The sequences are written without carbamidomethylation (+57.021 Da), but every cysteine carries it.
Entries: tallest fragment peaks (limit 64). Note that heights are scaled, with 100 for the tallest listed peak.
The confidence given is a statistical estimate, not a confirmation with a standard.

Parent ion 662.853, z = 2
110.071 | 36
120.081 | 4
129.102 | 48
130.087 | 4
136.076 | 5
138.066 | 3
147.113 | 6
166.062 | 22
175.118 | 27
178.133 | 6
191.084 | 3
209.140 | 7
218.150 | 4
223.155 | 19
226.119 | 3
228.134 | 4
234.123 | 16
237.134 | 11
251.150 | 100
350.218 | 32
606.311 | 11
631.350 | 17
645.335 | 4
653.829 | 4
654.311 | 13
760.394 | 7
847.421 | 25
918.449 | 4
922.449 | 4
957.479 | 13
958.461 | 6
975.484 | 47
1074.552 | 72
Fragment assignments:
175.118: y1
631.350: y6
760.394: y7
847.421: y8
975.484: y9
1074.552: y10
606.311: y11^2
251.150: b2
350.218: b3
957.479: y9-18
958.461: y9-17
223.155: a2
209.140: HV-28 internal
228.134: VQ internal
237.134: HV internal
110.071: immonium H
Proposed peptide: LHVQSEGGTIQR
Conf.: secure
Also possible: none found
Monoisotopic mass: 1323.6895 Da; Matched intensity: 74%; Bonds covered: 7 of 11; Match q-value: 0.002; Measured neutral mass: 1323.691 Da

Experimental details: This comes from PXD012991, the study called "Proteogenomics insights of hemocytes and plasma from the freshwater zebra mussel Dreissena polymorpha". Sample source (organism): Dreissena polymorpha. enzyme=trypsin. The peptides were measured on Q Exactive.